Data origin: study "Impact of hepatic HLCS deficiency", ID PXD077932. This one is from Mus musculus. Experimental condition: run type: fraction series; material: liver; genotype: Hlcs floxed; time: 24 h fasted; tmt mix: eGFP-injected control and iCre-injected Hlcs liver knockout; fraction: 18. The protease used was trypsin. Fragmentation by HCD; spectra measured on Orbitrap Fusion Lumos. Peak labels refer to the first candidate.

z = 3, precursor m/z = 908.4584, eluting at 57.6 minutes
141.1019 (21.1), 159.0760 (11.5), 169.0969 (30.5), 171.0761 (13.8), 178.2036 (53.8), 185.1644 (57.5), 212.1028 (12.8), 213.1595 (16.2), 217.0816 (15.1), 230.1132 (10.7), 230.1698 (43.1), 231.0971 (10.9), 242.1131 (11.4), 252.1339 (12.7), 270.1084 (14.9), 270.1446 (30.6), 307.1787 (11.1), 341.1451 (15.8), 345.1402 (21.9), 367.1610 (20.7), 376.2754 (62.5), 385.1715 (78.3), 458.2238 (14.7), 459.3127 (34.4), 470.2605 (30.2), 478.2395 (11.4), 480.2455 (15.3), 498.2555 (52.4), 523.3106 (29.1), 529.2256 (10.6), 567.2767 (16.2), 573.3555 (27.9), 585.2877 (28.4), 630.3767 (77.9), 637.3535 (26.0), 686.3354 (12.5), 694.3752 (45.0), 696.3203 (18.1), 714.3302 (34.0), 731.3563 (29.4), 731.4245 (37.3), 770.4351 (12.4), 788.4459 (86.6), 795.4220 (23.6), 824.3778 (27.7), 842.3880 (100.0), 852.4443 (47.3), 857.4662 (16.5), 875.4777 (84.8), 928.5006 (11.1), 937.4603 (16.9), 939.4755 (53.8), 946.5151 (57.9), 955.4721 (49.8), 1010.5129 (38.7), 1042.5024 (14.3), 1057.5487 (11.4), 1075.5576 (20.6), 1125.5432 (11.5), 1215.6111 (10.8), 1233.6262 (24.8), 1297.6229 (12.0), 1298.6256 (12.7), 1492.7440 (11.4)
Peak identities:
m/z 376.2754: y1
m/z 523.3106: y2
m/z 637.3535: y3
m/z 694.3752: y4
m/z 795.4220: y5
m/z 852.4443: y6
m/z 939.4755: y7
m/z 1010.5129: y8
m/z 1297.6229: y11
m/z 213.1595: b2
m/z 459.3127: y2-CH4SO
m/z 573.3555: y3-CH4SO
m/z 630.3767: y4-CH4SO
m/z 731.4245: y5-CH4SO
m/z 788.4459: y6-CH4SO
m/z 875.4777: y7-CH4SO
m/z 946.5151: y8-CH4SO
m/z 1075.5576: y9-CH4SO
m/z 1233.6262: y11-CH4SO
m/z 1492.7440: y14-CH4SO
m/z 185.1644: a2
m/z 212.1028: int. TAG-H2O
m/z 230.1132: int. TAG
m/z 252.1339: int. PAT-H2O
m/z 270.1446: int. PAT
m/z 345.1402: int. SEQ
m/z 385.1715: int. PATD
m/z 458.2238: int. LSEQ
m/z 498.2555: int. PATDL
m/z 585.2877: int. PATDLS
m/z 230.1698: cleaved tag
m/z 1298.6256: y11 isotope
Best candidate: VIPATDLSEQISTAGTEASGTGNM(ox)K(tmt) - probable
PTMs: oxidation on M24 and a TMT 6/10/11-plex tag on K25; Chemical formula: C110[13C]4H192N29[15N]O44S; Monoisotopic mass: 2722.3534 Da; Intensity explained: 63%; Cleavages seen: 10 of 24; From protein: Glycogen phosphorylase, liver form (Pygl, Q9ET01); Location: 657-681; Precursor neutral mass: 2722.353 Da; Residues the ladder does not order: V1-I2, P3-A14, G15-E17